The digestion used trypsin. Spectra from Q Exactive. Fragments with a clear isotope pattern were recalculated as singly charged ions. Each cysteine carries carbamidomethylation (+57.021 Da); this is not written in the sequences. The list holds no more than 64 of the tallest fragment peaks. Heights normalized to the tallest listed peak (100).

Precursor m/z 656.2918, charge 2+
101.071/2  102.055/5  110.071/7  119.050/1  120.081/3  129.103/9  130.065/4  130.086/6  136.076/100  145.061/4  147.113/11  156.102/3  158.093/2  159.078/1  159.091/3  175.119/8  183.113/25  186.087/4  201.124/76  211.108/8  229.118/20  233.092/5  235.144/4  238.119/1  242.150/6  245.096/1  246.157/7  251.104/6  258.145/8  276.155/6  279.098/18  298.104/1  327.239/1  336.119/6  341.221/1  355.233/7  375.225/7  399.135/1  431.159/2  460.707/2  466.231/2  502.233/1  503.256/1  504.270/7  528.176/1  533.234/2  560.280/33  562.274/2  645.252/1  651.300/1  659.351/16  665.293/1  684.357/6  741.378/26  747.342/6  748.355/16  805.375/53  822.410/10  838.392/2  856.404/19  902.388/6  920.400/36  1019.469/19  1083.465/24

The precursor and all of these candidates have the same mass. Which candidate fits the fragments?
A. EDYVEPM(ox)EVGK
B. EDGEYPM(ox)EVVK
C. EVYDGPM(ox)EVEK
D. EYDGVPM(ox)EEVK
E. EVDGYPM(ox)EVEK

Choose C, EVYDGPM(ox)EVEK.

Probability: 99%
Explained peaks:
  147.113 y1
  276.155 y2
  375.225 y3
  504.270 y4
  651.300 y5
  748.355 y6
  805.375 y7
  920.400 y8
  460.707 y8 2+
  1083.465 y9
  229.118 b2
  129.103 y1-H2O
  130.086 y1-NH3
  258.145 y2-H2O
  684.357 y6-CH4SO
  741.378 y7-CH4SO
  856.404 y8-CH4SO
  902.388 y8-H2O
  1019.469 y9-CH4SO
  533.234 y9-H2O 2+
  211.108 b2-H2O
  102.055 a1
  201.124 a2
  245.096 internal PM(ox)
  251.104 internal YD-CO
  279.098 internal YD
  336.119 internal YDG
  431.159 internal GPM(ox)E
  136.076 imm Y